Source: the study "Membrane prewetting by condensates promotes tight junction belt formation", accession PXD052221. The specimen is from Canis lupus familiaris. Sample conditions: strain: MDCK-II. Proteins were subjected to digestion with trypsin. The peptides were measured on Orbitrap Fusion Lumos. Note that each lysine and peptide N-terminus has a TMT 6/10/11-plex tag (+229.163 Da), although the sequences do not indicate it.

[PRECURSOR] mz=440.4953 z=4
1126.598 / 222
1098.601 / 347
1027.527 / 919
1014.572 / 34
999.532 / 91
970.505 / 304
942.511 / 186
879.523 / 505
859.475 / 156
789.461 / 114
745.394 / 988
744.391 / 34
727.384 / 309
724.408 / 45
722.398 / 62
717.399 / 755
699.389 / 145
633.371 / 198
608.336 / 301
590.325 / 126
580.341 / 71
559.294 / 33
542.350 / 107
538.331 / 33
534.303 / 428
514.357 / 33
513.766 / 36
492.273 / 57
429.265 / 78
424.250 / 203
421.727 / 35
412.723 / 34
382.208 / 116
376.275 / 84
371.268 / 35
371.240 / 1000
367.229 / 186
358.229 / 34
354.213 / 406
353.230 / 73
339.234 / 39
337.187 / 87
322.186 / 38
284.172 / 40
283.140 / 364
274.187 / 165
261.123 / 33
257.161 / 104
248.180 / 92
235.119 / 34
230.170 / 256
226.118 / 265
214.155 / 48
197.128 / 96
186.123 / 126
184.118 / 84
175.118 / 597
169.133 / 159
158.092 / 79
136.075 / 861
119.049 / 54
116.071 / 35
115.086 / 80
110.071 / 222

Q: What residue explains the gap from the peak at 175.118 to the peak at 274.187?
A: That is a gap of 99.069, so it matches valine (V) (residue mass 99.068).

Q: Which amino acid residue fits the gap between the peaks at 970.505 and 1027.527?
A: The gap is 57.022, which matches glycine (G), residue mass 57.021.

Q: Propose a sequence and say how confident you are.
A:
* HGPSHPQGVVYPVR (prob. 0.99)

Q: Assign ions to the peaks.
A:
* 175.12 = y1
* 274.19 = y2
* 371.24 = y3
* 186.12 = y3^2+
* 534.30 = y4
* 633.37 = y5
* 789.46 = y7
* 1014.57 = y9
* 367.23 = b1
* 184.12 = b1^2+
* 424.25 = b2
* 608.34 = b4
* 745.39 = b5
* 421.73 = b6^2+
* 970.51 = b7
* 1027.53 = b8
* 1126.60 = b9
* 158.09 = y1-NH3
* 257.16 = y2-NH3
* 353.23 = y3-H2O
* 354.21 = y3-NH3
* 590.33 = b4-H2O
* 727.38 = b5-H2O
* 412.72 = b6-H2O^2+
* 339.23 = a1
* 580.34 = a4
* 717.40 = a5
* 942.51 = a7
* 999.53 = a8
* 1098.60 = a9
* 169.13 = internal PV-CO
* 197.13 = internal PV
* 226.12 = internal PQ
* 235.12 = internal HP
* 261.12 = internal YP
* 283.14 = internal PQG
* 382.21 = internal PQGV
* 110.07 = immonium H
* 136.08 = immonium Y
* 230.17 = tag ion

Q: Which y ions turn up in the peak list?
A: y1, y2, y3, y4, y5, y7 and y9.